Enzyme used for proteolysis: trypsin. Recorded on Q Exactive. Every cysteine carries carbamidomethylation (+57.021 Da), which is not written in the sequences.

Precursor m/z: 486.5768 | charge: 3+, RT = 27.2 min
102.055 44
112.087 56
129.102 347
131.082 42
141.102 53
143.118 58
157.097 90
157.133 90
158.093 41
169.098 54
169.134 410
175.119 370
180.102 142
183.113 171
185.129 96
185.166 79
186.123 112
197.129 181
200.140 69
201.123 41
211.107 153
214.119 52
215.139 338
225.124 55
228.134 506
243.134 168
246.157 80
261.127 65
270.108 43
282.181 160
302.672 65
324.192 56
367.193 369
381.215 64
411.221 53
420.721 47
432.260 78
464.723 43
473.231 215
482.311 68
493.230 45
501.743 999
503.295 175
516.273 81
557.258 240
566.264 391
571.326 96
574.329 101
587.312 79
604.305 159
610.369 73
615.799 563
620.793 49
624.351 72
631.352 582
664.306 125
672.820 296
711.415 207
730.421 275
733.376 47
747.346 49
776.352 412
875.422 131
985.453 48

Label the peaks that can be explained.
175.119,y1
302.672,y5^2
733.376,y6
367.193,y6^2
473.231,y8^2
501.743,y9^2
566.264,y10^2
615.799,y11^2
672.820,y12^2
228.134,b2
158.093,y1-NH3
516.273,y4-NH3
587.312,y5-NH3
464.723,y8-NH3^2
985.453,y9-NH3
493.230,y9-NH3^2
557.258,y10-H2O^2
664.306,y12-NH3^2
211.107,b2-NH3
200.140,a2
186.123,internal NV-CO
214.119,internal NV
270.108,internal GPD
102.055,imm. E
112.087,imm. R-NH3

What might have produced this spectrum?
  LNVEGPDEAAMRR 0.99
Probable co-eluting peptide: ELVGAATGVR (2+), giving b2 243.134, y4 432.260, y5 503.295, y6 574.329, y7 631.352, y8 730.421